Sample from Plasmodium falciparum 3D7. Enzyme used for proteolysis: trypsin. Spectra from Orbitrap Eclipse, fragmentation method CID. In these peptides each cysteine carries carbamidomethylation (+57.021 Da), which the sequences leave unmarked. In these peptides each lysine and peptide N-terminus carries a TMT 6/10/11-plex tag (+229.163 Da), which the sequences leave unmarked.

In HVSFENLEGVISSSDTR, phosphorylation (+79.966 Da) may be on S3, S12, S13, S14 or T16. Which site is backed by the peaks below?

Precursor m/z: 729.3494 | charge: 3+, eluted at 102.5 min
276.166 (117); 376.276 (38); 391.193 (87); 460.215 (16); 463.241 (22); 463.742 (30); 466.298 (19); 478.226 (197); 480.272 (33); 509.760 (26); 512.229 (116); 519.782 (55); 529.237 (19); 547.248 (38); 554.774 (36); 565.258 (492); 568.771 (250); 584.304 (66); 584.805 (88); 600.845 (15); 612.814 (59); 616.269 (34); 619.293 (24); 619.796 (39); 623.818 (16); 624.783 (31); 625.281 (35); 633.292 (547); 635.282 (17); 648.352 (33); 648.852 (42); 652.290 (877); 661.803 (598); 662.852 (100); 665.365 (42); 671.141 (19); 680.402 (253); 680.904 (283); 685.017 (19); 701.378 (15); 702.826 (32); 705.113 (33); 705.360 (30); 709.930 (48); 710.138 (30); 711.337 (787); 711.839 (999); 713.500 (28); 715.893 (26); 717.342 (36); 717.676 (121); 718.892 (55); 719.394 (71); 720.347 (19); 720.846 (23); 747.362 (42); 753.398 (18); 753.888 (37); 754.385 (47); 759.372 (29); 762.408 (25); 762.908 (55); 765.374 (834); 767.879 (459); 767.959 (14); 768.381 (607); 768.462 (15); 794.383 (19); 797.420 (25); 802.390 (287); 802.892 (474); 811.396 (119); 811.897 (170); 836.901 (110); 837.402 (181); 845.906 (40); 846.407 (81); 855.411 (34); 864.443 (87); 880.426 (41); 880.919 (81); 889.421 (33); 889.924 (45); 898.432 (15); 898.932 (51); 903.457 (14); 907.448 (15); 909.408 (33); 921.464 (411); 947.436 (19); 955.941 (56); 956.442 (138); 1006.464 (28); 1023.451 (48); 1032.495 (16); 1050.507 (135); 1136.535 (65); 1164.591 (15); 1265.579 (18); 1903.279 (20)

y6+ at 652.290, b10++ at 711.337 and y7+ at 765.374 can be matched with the modification on S3, but not with it on S12. When tested against y6+ at 652.290, b10++ at 711.337 and y7+ at 765.374, the placement at S3 holds and the placement at S13 does not. Ion(s) y6+ at 652.290, b10++ at 711.337 and y7+ at 765.374: match for S3, no match for S14. The site of modification is S3; the peptide is HVS[Phospho]FENLEGVISSSDTR.

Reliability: very high
Peak assignments: 711.839 -> b10++ 13C; 652.290 -> y6+; 765.374 -> y7+; 711.337 -> b10++; 768.381 -> b11++ 13C; 661.803 -> b9++; 633.292 -> b3+; 565.258 -> y5+; 802.892 -> b12-H2O++ 13C; 767.879 -> b11++; 921.464 -> y9+; 802.390 -> b12-H2O++; 568.771 -> b7++; 478.226 -> y4+; 811.897 -> b12++ 13C; 1050.507 -> y10+; 811.396 -> b12++; 276.166 -> y2+; 512.229 -> b6++; 584.805 -> b8-H3PO4++ 13C; 391.193 -> y3+; 864.443 -> y8+; 846.407 -> b13-H2O++ 13C; 719.394 -> b11-H3PO4++ 13C; 584.304 -> b8-H3PO4++; 1136.535 -> b7+; 612.814 -> b9-H3PO4++; 955.941 -> b15++; 718.892 -> b11-H3PO4++; 519.782 -> b7-H3PO4++; 1023.451 -> b6+; 889.924 -> b14-H2O++ 13C; 747.362 -> y7-H2O+; 845.906 -> b13-H2O++; 547.248 -> y5-H2O+; 625.281 -> b8-NH3++ 13C; 909.408 -> b5+; 889.421 -> b14-H2O++; 702.826 -> b10-NH3++; 624.783 -> b8-NH3++; 759.372 -> b11-NH3++; 1006.464 -> b16++; 762.408 -> b12-H3PO4++; 463.241 -> b6-H3PO4++; 466.298 -> b2+; 947.436 -> b15-NH3++; 1265.579 -> b8+; 1032.495 -> y10-H2O+; 460.215 -> y4-H2O+; 898.432 -> b14++; 903.457 -> y9-H2O+